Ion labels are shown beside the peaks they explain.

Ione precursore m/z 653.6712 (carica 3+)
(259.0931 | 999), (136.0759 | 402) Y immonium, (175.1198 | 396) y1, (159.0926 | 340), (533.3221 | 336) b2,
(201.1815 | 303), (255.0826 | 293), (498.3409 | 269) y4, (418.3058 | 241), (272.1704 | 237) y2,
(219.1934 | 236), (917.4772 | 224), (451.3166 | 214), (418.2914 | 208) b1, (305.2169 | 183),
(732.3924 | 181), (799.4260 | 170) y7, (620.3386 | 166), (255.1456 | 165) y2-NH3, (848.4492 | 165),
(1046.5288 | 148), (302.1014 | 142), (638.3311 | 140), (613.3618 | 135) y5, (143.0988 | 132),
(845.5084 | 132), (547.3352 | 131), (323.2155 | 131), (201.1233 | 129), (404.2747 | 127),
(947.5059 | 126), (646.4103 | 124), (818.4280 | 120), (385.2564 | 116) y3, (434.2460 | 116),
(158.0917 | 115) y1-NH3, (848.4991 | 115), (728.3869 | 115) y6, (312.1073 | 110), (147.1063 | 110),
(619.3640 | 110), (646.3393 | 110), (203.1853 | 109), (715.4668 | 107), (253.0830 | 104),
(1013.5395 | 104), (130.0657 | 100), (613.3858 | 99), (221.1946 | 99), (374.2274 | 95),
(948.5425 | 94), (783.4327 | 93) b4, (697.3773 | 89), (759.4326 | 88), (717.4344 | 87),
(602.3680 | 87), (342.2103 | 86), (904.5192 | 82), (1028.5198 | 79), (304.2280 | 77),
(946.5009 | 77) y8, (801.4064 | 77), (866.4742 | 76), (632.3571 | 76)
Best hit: [+304.2054]-IN[+0.9840]SYTEFADN[+0.9840]ILPR
Est. probability: 90%
Calculated monoisotopic mass: 1957.9940 Da
Precursor error: -1.1 ppm
Backbone bonds with an ion: 11 of 13
Organism: Arachis hypogaea
Neutral mass: 1957.992 Da

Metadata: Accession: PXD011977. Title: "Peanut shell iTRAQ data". Biological source: Arachis hypogaea. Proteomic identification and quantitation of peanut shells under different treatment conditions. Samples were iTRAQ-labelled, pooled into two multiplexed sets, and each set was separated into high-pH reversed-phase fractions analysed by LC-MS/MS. Sample conditions: run type: fraction series; material: shell; extract: high-pH reversed-phase peptide fraction; itraq channels: mixed treatment conditions. Proteolysis was carried out with trypsin. The mass spectrometer used for acquisition was TripleTOF 5600.